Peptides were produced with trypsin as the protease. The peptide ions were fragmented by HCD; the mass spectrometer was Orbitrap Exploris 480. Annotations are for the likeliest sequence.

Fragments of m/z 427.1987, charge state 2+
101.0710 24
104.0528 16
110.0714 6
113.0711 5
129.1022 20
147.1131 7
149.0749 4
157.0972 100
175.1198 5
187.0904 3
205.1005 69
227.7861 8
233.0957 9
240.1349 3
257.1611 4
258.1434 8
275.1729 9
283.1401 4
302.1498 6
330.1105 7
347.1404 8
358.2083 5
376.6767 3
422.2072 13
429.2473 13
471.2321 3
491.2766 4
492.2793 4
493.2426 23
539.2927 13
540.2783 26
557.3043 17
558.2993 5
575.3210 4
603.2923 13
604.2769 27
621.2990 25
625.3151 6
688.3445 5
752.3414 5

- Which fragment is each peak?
  - 205.1005: a2
- 604.2769: y5-NH3
- 621.2990: y5
- 101.0710: immonium Q
- 493.2426: y4
- 129.1022: y1-H2O
- 557.3043: y5-CH4SO
- 104.0528: immonium M
- 422.2072: y3
- 429.2473: y4-CH4SO
- 233.0957: b2
- 275.1729: y2
- 258.1434: y2-NH3
- 347.1404: internal-QAM[+15.9949]
- 147.1131: y1
- 688.3445: y6-CH4SO
- 358.2083: y3-CH4SO
- 752.3414: y6
- 257.1611: y2-H2O
- 376.6767: y6^2+

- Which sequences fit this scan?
  TMQAM[+15.9949]QK [99%]